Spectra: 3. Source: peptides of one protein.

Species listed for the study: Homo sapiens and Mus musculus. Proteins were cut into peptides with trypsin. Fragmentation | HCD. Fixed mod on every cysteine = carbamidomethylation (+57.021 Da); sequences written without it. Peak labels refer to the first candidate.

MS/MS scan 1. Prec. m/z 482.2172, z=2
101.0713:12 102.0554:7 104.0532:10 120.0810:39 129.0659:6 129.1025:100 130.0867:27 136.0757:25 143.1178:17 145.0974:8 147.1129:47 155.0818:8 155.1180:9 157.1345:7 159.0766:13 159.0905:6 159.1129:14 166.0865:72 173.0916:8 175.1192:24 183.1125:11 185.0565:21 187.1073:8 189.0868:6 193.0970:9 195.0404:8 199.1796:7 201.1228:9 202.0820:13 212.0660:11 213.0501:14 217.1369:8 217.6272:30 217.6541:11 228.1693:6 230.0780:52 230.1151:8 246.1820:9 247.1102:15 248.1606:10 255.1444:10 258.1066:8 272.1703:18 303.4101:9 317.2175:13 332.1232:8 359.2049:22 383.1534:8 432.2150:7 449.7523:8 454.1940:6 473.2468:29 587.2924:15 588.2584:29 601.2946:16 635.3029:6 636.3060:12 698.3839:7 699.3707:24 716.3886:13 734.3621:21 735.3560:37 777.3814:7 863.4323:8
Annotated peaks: 120.08 [F immonium] | 175.12 [y1] | 202.08 [a2] | 212.07 [b2-H2O] | 213.05 [b2-NH3] | 230.08 [b2] | 255.14 [y2-NH3] | 272.17 [y2] | 359.20 [y3] | 473.25 [y4] | 587.29 [y5] | 734.36 [y6]
Interpretation: DNFNNSPR
Assignment confidence: 99%
Alternatives: n/a

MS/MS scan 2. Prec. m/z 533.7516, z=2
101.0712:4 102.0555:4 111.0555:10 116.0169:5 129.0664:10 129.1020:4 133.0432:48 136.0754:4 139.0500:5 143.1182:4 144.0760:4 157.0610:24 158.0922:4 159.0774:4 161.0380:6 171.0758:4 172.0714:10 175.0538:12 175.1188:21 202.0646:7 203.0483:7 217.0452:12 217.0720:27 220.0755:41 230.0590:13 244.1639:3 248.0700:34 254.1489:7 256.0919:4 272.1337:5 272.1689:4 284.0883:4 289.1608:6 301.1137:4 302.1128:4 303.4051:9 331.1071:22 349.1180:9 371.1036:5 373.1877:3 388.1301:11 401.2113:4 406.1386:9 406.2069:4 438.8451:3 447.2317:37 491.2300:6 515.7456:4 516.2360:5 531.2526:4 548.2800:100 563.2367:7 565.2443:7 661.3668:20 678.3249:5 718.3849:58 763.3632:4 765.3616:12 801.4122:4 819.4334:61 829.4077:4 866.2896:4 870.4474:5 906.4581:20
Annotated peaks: 133.04 [a1] | 158.09 [y1-NH3] | 159.08 [int(TG)] | 175.12 [y1] | 220.08 [a2] | 230.06 [b2-H2O] | 248.07 [b2] | 272.13 [y2-NH3] | 289.16 [y2] | 331.11 [b3-H2O] | 349.12 [b3] | 373.19 [y3-NH3] | 388.13 [b4-H2O] | 401.21 [y8-H2O++] | 406.14 [b4] | 447.23 [y4] | 531.25 [y5-NH3] | 548.28 [y5] | 661.37 [y6] | 718.38 [y7] | 819.43 [y8] | 906.46 [y9]
Interpretation: CSTGITGTNR
Assignment confidence: 99%
Alternatives: n/a

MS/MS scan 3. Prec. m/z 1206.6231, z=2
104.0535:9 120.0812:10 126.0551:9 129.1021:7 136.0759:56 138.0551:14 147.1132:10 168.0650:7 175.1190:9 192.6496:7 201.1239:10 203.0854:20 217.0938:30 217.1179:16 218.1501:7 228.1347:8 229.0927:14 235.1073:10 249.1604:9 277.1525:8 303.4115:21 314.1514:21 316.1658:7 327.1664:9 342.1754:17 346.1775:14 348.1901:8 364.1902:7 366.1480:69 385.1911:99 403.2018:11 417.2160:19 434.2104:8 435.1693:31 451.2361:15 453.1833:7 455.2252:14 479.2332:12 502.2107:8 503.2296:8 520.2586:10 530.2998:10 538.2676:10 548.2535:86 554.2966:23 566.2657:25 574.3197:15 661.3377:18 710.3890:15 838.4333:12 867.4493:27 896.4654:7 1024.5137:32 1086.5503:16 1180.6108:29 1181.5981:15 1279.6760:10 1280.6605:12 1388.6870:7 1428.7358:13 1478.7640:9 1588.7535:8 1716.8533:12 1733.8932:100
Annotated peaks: 104.05 [M immonium] | 129.10 [y1-H2O] | 136.08 [Y immonium] | 147.11 [y1] | 201.12 [y2-NH3] | 203.09 [b2] | 218.15 [y2] | 228.13 [int(QV)] | 235.11 [int(AY)] | 327.17 [int(PGTA)] | 346.18 [int(YLS-H2O)] | 348.19 [int(AYL)] | 364.19 [int(YLS)] | 366.15 [b3] | 451.24 [a4] | 455.23 [int(PGTAQ)] | 479.23 [b4] | 538.27 [a5] | 548.25 [b5-H2O] | 554.30 [int(PGTAQV)] | 566.27 [b5] | 574.32 [y5] | 661.34 [b6-H2O] | 838.43 [y7] | 867.45 [y16++] | 1024.51 [y8] | 1180.61 [y10] | 1279.68 [y11] | 1478.76 [y13] | 1716.85 [y16-NH3] | 1733.89 [y16]
Interpretation: MAYLSIPGTAQVGVWTYNLEAK
Assignment confidence: 99%
Alternatives: n/a

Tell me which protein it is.
Calcium-activated chloride channel regulator 4A (Clca4a, Q6Q473, Mus musculus).

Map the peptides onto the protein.
CSTGITGTNR (188-197), MAYLSIPGTAQVGVWTYNLEAK (552-573), DNFNNSPR (803-810).

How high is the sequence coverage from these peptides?
Residue count: 40 covered of 924 total (4%).